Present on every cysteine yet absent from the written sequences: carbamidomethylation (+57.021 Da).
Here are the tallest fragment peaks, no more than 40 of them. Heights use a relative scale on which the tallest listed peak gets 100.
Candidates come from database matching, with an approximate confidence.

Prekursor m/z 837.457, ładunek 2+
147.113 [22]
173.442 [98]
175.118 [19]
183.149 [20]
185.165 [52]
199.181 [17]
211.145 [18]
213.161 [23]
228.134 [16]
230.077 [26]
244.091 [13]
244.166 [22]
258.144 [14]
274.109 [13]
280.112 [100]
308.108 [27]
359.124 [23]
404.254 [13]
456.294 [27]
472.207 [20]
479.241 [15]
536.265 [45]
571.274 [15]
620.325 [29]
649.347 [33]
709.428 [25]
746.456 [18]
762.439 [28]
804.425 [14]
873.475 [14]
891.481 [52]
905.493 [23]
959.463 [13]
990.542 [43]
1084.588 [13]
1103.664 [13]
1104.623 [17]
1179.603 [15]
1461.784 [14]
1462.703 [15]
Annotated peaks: 147.11 y1 +K | 479.24 y5 | 536.27 y6 +G | 649.35 y7 +L | 762.44 y8 +L | 891.48 y9 +E | 990.54 y10 +V | 213.16 b2 +LV | 571.27 b5 +NDE | 873.48 y9-H2O | 185.17 a2 | 228.13 internal-LGG | 472.21 internal-NDEL
Best candidate: LVNDELVELLGGTSSK
Chance of being right: 0.90
Monoisotopic mass: 1672.8883 Da
Bond coverage: 9 of 15
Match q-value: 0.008
Protein's organism: Fusobacterium nucleatum

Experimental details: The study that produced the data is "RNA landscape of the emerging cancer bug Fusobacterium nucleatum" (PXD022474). Biological source: Fusobacterium nucleatum subsp. nucleatum ATCC 23726. The study maps the RNA landscape of Fusobacterium nucleatum and tests the regulatory sRNA FoxI by proteomics. Total protein or outer membrane fractions were analysed from bacteria carrying an empty vector, a FoxI overexpression plasmid, or a plasmid expressing the mutant FoxI-3C, with a gel region of interest analysed. Experimental condition: strain: ATCC 23726. Digestion of the proteins employed trypsin. Spectra were recorded on Orbitrap Fusion using HCD fragmentation.